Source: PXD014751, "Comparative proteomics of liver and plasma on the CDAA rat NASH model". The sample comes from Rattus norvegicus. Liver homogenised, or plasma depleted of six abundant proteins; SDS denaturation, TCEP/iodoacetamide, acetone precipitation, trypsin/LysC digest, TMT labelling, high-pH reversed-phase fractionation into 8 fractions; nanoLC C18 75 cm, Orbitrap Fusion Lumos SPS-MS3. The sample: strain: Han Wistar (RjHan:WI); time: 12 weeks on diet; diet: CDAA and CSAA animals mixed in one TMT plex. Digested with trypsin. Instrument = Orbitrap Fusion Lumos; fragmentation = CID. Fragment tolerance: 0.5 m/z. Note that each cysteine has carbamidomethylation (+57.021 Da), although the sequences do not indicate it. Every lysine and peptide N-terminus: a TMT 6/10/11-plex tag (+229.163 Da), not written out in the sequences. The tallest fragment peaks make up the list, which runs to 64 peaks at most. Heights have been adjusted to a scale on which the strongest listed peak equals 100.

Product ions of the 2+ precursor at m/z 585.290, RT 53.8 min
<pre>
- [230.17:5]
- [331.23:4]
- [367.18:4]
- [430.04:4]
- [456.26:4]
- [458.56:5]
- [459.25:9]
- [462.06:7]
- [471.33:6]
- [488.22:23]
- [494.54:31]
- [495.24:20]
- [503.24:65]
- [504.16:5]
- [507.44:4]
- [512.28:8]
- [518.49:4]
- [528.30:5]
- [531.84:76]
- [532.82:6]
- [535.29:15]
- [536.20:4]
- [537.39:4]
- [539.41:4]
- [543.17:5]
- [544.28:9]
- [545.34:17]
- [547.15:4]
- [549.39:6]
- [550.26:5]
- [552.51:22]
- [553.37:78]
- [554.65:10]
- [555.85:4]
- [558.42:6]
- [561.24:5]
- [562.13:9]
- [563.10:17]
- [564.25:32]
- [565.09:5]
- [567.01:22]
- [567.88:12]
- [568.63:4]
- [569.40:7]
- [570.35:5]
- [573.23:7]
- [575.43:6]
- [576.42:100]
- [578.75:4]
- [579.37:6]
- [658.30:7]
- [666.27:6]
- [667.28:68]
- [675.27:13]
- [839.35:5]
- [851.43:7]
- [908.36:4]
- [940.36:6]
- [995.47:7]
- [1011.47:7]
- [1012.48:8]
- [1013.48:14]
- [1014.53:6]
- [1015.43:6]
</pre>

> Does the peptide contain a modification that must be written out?
No, nothing to report.

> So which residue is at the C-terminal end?
It is arginine (R).

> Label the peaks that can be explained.
y6 667.28; y8 +GD 839.35; b1 +T 331.23; b3 +GD 503.24; b4 +Y 666.27; b6 +GQ 851.43; b7 +G 908.36; b8 +S 995.47; precursor-H2O++ 576.42

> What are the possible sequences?
#1 TGDYGQGSR	0.98

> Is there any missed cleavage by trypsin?
Count: 0.